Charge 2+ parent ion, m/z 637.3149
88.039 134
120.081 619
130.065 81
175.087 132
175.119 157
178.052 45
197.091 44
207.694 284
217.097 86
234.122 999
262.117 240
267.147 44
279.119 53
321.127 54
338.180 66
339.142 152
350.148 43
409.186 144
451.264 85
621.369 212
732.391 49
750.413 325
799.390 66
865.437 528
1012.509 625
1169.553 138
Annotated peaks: y1+ +R 175.119, y2+ +Y 338.180, y3+ +I 451.264, y5+ +GL 621.369, y6+ +E 750.413, y7+ +D 865.437, y8+ +F 1012.509, b2+ +NF 262.117, b3+ +F 409.186, y6-H2O+ 732.391, a2+ 234.122, immonium D 88.039, immonium F 120.081
Hits: {"NFFDEGLIYR": "confident, 99%"}
Mods: none
Mass error: +1.1 ppm
Share of listed intensity explained: 77%
Backbone bonds with an ion: 7 of 9
Source protein: Valine--tRNA ligase (valS, A0A9R0UC02)
Species: Amycolatopsis mediterranei
Stretches of unproven order: N1-F2, G6-L7

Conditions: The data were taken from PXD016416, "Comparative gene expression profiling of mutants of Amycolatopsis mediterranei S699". Species sampled: Amycolatopsis mediterranei S699. Proteins were digested with trypsin. Data were collected on Q Exactive.